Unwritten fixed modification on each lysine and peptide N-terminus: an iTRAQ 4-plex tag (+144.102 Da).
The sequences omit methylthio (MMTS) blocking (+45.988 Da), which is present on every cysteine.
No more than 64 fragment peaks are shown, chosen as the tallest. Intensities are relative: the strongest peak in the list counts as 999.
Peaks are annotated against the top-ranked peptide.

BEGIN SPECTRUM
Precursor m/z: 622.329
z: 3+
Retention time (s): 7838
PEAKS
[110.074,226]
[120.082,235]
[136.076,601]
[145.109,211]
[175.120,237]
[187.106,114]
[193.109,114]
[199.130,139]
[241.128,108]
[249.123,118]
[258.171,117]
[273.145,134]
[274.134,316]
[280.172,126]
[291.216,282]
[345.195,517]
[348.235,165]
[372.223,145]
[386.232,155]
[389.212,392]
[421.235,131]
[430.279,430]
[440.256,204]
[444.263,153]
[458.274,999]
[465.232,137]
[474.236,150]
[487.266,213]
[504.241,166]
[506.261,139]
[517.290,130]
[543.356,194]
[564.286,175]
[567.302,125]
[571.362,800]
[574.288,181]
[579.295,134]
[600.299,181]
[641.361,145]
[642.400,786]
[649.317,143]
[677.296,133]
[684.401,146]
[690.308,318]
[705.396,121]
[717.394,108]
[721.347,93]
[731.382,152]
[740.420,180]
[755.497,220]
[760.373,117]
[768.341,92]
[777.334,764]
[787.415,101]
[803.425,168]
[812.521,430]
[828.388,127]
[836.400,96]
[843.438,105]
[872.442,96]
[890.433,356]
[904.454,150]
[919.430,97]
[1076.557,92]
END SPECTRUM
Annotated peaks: 175.120 is y1 +R | 389.212 is y3 +VD | 504.241 is y4 +D | 690.308 is y6 +GE | 777.334 is y7 +S | 890.433 is y8 +L | 345.195 is b2 +EA | 458.274 is b3 +I | 571.362 is b4 +L | 642.400 is b5 +A | 787.415 is y15-18^2+ | 440.256 is b3-18 | 430.279 is a3 | 136.076 is imm. Y | 145.109 is intact tag
Assignment: EAILALGYLSGEDVDR - very strong
Modified residues: only the fixed ones
Molecular formula: C79[13C]3H133N20[15N]O28
Monoisotopic mass: 1863.9700 Da
Cleavages seen: 10 of 15
Protein match: Fumarate hydratase class II (fumC, B7J7Y7)
Protein positions: 434-449
Protein's organism: Acidithiobacillus ferrooxidans
Precursor neutral mass: 1863.965 Da
Residues the ladder does not order: E1-A2, L6-Y8, G11-E12, V14-D15

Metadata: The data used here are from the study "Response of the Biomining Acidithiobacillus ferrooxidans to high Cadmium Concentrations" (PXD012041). The sample comes from Acidithiobacillus ferrooxidans ATCC 53993. Conditions of this sample: strain: ATCC 53993; material: cells; itraq mix: control (114), adapted to 100 mM CdSO4 (115), 60 min shock in 75 mM CdSO4 (116). Cleavage enzyme: trypsin. Data were collected on TripleTOF 5600.